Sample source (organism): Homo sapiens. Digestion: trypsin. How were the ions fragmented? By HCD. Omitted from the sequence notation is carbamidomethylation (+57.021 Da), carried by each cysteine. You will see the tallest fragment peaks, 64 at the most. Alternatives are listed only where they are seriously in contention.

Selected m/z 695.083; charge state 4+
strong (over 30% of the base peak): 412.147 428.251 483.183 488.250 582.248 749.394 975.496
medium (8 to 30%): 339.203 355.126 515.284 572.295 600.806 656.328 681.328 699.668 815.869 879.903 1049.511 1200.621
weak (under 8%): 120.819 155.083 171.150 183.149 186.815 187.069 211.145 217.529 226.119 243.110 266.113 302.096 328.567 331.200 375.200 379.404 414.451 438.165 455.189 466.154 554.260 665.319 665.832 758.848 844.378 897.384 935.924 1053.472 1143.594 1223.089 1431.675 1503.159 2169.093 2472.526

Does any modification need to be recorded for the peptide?
Yes, it bears cyclisation to pyroglutamate on the N-terminus.

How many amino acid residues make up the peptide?
Number of residues: 28.

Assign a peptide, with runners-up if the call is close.
[-17.0265]-QENGAVVPLQAGDGEEGPAPEPHSPPSK
Conf.: 99%
Alternative assignments: none

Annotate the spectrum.
- 412.147: b_4
- 483.183: b_5
- 975.496: y_9
- 428.251: y_4
- 488.250: y_9++
- 582.248: b_6
- 749.394: y_7
- 339.203: int. PLQ
- 600.806: y_12++
- 681.328: b_7
- 879.903: y_18++
- 699.668: y_21+++
- 656.328: y_13-H2O++
- 355.126: b_3
- 1200.621: y_12
- 815.869: y_16++
- 572.295: y_11++
- 515.284: y_5
- 375.200: y_7++
- 554.260: a_6
- 844.378: y_17++
- 1143.594: y_11
- 211.145: int. PL
- 183.149: int. PL-CO
- 243.110: int. NGA
- 665.319: y_13++
- 455.189: a_5
- 331.200: y_3
- 466.154: b_5-NH3
- 226.119: int. GPA
- 155.083: int. GP

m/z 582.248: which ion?
Assignment for m/z 582.248: b_6, i.e. the first 6 residues (QENGAV), charge 1+.